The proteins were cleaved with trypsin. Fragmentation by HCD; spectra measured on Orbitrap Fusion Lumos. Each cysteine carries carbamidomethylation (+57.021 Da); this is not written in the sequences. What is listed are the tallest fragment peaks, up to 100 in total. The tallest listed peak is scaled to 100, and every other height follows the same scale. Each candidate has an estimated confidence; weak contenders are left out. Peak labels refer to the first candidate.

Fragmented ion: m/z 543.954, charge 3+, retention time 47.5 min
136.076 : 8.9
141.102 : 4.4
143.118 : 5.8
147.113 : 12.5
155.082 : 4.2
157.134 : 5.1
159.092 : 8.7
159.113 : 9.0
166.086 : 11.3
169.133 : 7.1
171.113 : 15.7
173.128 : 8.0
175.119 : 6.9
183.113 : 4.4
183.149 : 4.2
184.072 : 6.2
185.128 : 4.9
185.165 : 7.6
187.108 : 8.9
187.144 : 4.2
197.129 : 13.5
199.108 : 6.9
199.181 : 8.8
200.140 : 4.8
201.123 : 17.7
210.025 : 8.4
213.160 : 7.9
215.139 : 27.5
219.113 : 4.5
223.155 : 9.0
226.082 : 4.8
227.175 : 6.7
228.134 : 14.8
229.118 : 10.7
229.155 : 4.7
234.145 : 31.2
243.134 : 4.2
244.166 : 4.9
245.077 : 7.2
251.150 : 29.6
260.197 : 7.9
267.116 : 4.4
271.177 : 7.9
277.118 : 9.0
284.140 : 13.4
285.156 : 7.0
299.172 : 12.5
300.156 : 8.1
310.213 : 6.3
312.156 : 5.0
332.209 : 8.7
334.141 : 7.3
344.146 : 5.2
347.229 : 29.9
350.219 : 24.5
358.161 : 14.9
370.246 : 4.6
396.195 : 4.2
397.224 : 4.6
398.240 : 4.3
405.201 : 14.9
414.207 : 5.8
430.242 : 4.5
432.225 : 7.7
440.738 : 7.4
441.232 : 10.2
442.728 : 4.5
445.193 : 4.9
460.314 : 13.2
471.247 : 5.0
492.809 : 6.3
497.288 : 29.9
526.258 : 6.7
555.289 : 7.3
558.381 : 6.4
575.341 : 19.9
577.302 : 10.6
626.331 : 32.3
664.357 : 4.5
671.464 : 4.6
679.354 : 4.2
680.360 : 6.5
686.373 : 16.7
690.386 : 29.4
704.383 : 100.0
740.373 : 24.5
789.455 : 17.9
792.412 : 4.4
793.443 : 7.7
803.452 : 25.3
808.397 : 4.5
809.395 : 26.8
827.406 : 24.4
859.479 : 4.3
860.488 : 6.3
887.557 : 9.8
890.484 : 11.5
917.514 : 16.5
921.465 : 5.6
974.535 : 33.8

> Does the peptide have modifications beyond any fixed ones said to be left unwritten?
No, none to report.

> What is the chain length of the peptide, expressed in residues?
Number of residues: 14.

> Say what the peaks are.
- y1+, 147.113
- SV-CO internal, 159.113
- LS-CO internal, 173.128
- LS-H2O internal, 183.113
- LV-CO internal, 185.165
- SV internal, 187.108
- IL-CO internal, 199.181
- LS internal, 201.123
- LV internal, 213.160
- a2+, 223.155
- IL internal, 227.175
- VE internal, 229.118
- y2+, 234.145
- ED internal, 245.077
- b2+, 251.150
- FE internal, 277.118
- b3-H2O+, 332.209
- VED internal, 344.146
- y3+, 347.229
- b3+, 350.219
- EDI internal, 358.161
- b7-H2O++, 405.201
- b7++, 414.207
- y4+, 460.314
- EDIL internal, 471.247
- b4+, 497.288
- y5+, 575.341
- b5+, 626.331
- y6-H2O+, 686.373
- y6+, 704.383
- b6+, 740.373
- y7+, 803.452
- b7-H2O+, 809.395
- b7+, 827.406
- y8+, 890.484

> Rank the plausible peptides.
1. HLVFENSVEDILSK, 99%